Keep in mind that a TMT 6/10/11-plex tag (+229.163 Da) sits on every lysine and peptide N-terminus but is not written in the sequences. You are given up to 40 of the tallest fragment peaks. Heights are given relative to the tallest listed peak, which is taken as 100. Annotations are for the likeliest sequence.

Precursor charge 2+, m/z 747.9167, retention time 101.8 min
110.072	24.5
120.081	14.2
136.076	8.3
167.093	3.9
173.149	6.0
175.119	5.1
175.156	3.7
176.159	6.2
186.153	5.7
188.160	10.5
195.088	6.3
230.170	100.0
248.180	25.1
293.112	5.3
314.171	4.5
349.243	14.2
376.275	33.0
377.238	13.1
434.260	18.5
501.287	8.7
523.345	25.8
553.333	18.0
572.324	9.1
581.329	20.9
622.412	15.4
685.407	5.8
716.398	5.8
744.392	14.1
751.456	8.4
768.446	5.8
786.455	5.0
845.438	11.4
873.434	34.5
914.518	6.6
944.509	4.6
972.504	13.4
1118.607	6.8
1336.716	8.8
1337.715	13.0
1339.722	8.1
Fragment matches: F immonium 120.081, Y immonium 136.076, intact tag 230.170, internal YE 293.112, a_1+ 349.243, y_1+ 376.275, b_1+ 377.238, b_2+ 434.260, y_2+ 523.345, a_3+ 553.333, b_3+ 581.329, y_3+ 622.412, a_4+ 716.398, b_4+ 744.392, y_4+ 751.456, a_5+ 845.438, b_5+ 873.434, y_5+ 914.518, a_6+ 944.509, b_6+ 972.504, y_7+ 1118.607
Matches: {"FGFYEVFK": "near certain, 99%"}
Calculated monoisotopic mass: 1493.8324 Da
Error: -9.1 ppm
Matched intensity: 70%
Bond coverage: 7 of 7
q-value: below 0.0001
Measured neutral mass: 1493.819 Da
Order not fixed by the main ion series: none

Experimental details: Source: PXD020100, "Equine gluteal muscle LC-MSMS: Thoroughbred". Biological source: Equus caballus. The sample: strain: Thoroughbred; material: gluteus medius muscle; mixed groups: 5 RER-susceptible and 5 control horses in one TMT11 multiplex. Proteins were digested with trypsin. Instrument used: Q Exactive HF.